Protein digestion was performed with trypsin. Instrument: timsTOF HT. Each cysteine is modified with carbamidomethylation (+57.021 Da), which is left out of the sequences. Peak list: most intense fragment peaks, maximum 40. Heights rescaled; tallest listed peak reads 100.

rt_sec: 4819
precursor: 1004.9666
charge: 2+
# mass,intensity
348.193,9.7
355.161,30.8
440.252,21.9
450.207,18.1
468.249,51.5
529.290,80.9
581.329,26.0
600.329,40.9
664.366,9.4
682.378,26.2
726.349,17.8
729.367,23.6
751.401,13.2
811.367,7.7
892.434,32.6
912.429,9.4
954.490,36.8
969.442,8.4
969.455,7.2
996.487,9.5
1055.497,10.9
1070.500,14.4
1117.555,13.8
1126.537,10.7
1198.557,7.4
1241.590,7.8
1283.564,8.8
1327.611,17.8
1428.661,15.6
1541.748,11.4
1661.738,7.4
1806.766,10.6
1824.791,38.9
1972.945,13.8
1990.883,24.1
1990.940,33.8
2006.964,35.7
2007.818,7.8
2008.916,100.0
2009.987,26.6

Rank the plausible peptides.
AIYFDNSQTGWYLGMDK (0.99)

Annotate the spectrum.
450.207 = y4; 726.349 = y6; 912.429 = y7; 969.455 = y8; 1070.500 = y9; 1198.557 = y10; 1661.738 = y14; 1824.791 = y15; 969.442 = y16++; 348.193 = b3; 811.367 = b7; 1283.564 = b11; 1806.766 = y15-H2O; 2008.916 = precursor

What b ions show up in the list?
b3, b7 and b11.

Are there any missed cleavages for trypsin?
It has none.